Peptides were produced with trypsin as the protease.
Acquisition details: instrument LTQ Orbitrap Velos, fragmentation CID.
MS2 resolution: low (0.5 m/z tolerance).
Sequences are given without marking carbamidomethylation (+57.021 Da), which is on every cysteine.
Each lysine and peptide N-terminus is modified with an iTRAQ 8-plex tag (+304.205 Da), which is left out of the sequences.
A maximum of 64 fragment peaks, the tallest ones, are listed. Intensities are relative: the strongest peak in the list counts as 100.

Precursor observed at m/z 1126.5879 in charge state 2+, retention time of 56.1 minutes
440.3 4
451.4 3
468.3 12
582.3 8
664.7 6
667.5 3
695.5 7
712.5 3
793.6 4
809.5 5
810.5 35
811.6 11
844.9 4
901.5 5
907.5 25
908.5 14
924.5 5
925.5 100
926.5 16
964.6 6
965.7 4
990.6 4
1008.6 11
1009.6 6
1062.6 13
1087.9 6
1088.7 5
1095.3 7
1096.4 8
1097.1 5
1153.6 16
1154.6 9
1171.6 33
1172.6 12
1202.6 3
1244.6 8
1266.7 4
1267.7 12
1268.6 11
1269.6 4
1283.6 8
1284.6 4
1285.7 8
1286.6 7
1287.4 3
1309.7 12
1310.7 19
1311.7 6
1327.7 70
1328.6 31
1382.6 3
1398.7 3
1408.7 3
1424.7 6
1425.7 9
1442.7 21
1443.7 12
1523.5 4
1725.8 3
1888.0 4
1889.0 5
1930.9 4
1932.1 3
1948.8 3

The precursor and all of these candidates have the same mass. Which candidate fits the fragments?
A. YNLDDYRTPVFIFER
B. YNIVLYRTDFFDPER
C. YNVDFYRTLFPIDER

A, that is, YNLDDYRTPVFIFER. Ion matches (b and y): 16 for A, 11 for B and 5 for C.

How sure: 99%
Fragment ions: 451.4: y3; 907.5: y7; 1008.6: y8; 1327.7: y10; 468.3: b1; 582.3: b2; 695.5: b3; 925.5: b5; 1244.6: b7; 844.9: b11++; 901.5: b12++; 990.6: y8-H2O; 1309.7: y10-H2O; 1310.7: y10-NH3; 1930.9: b13-H2O; 440.3: a1; 667.5: a3; 810.5: y6 or b4; 1425.7: b9-NH3 or y11-NH3; 1442.7: y11 or b9; 926.5: b5 iso1; 1009.6: y8 iso1; 1311.7: y10-NH3 iso1; 1328.6: y10 iso1